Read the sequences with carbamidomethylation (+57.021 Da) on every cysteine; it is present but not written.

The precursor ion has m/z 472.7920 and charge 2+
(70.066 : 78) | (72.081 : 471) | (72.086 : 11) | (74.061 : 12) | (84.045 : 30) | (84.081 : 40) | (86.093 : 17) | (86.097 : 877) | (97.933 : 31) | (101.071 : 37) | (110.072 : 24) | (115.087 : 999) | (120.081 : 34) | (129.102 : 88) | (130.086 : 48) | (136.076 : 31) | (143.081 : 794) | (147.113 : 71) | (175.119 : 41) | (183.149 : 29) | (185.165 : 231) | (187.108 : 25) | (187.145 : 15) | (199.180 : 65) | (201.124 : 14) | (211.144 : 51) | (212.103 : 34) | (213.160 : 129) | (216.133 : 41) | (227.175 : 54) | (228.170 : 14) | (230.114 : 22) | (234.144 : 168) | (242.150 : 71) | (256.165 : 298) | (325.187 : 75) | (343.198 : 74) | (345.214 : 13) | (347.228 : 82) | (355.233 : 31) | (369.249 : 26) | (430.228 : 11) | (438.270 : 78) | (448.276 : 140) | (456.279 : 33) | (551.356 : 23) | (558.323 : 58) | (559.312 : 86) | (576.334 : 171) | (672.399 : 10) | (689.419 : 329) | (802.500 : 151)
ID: (+43.01)-VLLQTISK
Reliability: 90%
Competing matches: none close
Modified residues: carbamylation on the N-terminus | Calculated mass: 943.5702 Da | Intensity explained: 87% | Backbone bonds with an ion: 7 of 7 | Source protein: Propionyl-CoA carboxylase alpha chain, mitochondrial (NEMVEDRAFT_v1g171935, A7SLP5) | Taxon: Nematostella vectensis | Observed mass: 943.569 Da
Peak annotations: Imm-V = 72.081; Imm-T = 74.061; Imm-Q-NH3 = 84.045; Imm-K-NH3 = 84.081; Imm-L/I = 86.097; Imm-Q = 101.071; a1 = 115.087; y1-H2O = 129.102; y1-NH3 = 130.086; b1 = 143.081; y1 = 147.113; internal-LL-CO = 199.180; internal-IS = 201.124; internal-QT-H2O = 212.103; y2-H2O = 216.133; internal-LL = 227.175; a2 = 228.170; internal-QT = 230.114; y2 = 234.144; internal-LQ = 242.150; b2 = 256.165; internal-LQT-H2O = 325.187; internal-LQT = 343.198; y6^2 = 345.214; y3 = 347.228; internal-LLQ = 355.233; b3 = 369.249; internal-QTIS = 430.228; y4 = 448.276; internal-LLQT = 456.279; y5-H2O = 558.323; y5-NH3 = 559.312; y5 = 576.334; y6-NH3 = 672.399; y6 = 689.419; y7 = 802.500

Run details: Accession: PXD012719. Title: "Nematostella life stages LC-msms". The sample was prepared from Nematostella vectensis. Proteins were subjected to digestion with trypsin. The instrument in this experiment was Q Exactive; ions were fragmented by HCD.